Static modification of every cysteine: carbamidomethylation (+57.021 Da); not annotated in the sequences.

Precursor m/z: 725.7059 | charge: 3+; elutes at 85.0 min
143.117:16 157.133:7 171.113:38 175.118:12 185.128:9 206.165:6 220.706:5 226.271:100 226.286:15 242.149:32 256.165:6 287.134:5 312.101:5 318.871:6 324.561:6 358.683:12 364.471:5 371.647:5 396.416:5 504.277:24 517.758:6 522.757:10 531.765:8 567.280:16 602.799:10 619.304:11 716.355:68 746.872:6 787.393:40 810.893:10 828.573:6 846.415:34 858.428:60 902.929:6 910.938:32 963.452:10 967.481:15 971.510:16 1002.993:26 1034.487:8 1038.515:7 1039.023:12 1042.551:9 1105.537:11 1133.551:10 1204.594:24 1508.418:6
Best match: not identified
Precursor neutral mass: 2174.096 Da

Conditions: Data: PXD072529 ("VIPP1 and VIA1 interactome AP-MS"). The study's record names Synechocystis sp. PCC 6803 and Chlamydomonas reinhardtii. Conditions of this sample: extract: co-immunoprecipitation eluate, in-gel trypsin digest. The peptides result from digestion with trypsin. The technique used to fragment the peptides was HCD.